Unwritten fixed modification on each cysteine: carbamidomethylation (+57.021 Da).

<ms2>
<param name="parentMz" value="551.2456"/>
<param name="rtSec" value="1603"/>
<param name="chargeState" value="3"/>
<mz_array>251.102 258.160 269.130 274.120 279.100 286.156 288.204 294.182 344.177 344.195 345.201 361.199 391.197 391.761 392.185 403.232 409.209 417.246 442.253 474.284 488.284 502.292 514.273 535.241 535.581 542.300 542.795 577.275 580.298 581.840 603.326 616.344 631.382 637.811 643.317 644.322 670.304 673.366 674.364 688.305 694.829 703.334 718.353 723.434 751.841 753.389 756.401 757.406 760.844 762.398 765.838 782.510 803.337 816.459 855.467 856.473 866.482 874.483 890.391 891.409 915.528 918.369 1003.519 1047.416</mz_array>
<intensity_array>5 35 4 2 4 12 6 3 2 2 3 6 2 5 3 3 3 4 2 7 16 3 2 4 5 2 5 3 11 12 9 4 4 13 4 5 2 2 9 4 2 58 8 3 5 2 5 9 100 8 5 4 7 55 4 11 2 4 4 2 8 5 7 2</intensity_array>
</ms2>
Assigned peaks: 361.199: y2, 474.284: y3, 603.326: y4, 718.353: y5, 580.298: y9++, 637.811: y10++, 703.334: y11++, 760.844: y12++, 751.841: y12-H2O++
Possible identities:
1) MDMDRLGDDELWR | 0.99
Modified residues: none
Molecular formula: C68H106N20O24S2
Explained intensity: 39%
Backbone bonds with an ion: 8 of 12
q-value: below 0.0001
Observed mass: 1650.715 Da

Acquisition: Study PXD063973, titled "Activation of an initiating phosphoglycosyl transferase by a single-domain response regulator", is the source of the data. Organism: Myxococcus xanthus DK 1622. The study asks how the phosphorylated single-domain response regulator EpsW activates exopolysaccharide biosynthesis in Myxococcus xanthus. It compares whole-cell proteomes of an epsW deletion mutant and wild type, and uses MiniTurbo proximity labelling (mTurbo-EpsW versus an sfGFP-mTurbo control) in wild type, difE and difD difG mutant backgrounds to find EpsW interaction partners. Recorded for this sample: strain: DK1622 background; material: cells. Proteins were proteolysed with trypsin. Recorded with HCD fragmentation (instrument: Orbitrap Exploris 480).